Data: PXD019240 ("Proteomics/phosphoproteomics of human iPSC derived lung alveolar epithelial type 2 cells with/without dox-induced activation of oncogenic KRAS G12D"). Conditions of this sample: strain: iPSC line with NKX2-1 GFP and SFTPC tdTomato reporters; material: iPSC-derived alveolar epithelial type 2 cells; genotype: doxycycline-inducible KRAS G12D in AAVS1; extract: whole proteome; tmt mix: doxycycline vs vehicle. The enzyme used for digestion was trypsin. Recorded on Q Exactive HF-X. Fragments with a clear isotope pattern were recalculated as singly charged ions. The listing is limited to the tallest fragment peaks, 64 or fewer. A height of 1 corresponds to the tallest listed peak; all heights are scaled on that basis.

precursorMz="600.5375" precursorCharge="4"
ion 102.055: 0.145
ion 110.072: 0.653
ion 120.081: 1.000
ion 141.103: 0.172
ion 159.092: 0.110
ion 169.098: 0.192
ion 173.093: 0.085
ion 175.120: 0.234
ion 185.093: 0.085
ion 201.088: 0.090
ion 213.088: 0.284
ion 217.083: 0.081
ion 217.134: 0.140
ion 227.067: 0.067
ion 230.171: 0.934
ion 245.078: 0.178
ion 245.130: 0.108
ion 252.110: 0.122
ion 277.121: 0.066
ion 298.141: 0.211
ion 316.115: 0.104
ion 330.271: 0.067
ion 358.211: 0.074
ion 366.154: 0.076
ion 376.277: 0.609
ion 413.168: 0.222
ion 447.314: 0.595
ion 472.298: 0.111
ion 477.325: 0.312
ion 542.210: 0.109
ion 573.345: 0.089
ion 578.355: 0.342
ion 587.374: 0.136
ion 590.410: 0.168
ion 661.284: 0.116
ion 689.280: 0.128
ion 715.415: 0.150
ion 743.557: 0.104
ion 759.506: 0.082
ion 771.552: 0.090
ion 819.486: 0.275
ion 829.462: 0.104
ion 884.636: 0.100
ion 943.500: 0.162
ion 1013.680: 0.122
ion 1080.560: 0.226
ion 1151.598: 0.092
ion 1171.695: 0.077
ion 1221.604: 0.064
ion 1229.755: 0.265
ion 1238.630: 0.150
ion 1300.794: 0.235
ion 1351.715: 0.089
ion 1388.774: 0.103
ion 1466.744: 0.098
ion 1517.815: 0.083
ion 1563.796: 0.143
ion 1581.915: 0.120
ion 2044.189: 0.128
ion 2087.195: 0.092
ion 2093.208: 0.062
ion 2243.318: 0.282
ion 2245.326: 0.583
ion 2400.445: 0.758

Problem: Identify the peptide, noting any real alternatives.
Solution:
1. FPAEDEFPDLSAHNNHMAK[TMT6plex] (prob. 99%)

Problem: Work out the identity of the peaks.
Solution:
- 102.055: immonium E
- 110.072: immonium H
- 120.081: immonium F
- 217.134: a2
- 230.171: cleaved tag
- 245.130: b2
- 298.141: int PAE
- 316.115: int AED
- 358.211: y4^2
- 366.154: int HNN
- 376.277: y1
- 413.168: int PAED
- 447.314: y2
- 542.210: int PAEDE
- 578.355: y3
- 661.284: a6
- 689.280: b6
- 715.415: y4
- 829.462: y5
- 943.500: y6
- 1080.560: y7
- 1151.598: y8
- 1221.604: y9-17
- 1238.630: y9
- 1351.715: y10
- 1466.744: y11
- 1563.796: y12

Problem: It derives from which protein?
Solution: Creatine kinase B-type (CKB, P12277), residues 14 to 32.

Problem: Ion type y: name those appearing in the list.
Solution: y1, y2, y3, y4, y5, y6, y7, y8, y9, y10, y11 and y12.

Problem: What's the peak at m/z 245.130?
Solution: m/z 245.130 = b2; the first 2 residues (FP), charge 1+.